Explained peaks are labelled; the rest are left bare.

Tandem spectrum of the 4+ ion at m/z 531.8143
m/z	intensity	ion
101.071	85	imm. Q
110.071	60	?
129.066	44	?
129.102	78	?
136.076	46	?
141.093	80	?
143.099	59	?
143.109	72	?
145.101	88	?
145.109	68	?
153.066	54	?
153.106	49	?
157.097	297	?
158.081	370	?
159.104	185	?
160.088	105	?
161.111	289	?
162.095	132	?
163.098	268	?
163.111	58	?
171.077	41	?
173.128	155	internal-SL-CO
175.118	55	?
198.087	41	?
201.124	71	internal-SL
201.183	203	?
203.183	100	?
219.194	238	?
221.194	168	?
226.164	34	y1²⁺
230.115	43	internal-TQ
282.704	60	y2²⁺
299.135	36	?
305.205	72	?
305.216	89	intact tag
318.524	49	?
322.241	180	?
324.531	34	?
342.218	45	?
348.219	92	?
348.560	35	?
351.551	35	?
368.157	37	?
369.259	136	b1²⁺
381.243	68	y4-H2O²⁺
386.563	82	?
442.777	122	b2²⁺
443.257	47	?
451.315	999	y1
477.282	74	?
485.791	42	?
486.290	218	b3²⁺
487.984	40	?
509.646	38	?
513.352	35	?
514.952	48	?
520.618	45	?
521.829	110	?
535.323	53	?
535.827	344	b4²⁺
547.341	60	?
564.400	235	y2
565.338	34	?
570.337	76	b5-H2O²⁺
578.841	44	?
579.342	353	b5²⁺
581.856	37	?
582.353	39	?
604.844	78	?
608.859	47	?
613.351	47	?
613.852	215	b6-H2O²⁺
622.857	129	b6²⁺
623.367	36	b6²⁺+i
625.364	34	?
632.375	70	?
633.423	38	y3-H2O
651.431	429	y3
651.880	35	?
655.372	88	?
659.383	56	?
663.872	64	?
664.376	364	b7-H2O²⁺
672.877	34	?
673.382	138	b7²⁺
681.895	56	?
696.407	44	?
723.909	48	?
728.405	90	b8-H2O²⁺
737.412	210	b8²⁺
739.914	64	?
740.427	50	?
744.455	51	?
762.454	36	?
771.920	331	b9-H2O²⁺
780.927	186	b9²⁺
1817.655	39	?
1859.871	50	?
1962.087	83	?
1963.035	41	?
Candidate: (+304.21)-K(+304.21)M(+15.99)SVSSTQSLK(+304.21)
Confidence: very high, 99%
PTMs: an iTRAQ 8-plex tag on the N-terminus, an iTRAQ 8-plex tag on K1, oxidation on M2 and an iTRAQ 8-plex tag on K11
Formula: C70[13C]21H162N23[15N]3O28S
Calculated mass: 2123.2388 Da
Cleavages seen: 10 of 10
Precursor neutral mass: 2123.228 Da
Residues whose order the peaks leave open: none

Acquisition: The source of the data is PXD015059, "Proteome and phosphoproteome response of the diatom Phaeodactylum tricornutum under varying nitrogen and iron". organism=Phaeodactylum tricornutum. Sample details: material: cells; fraction: fraction 4. The experiment used LTQ Orbitrap Velos as its mass spectrometer.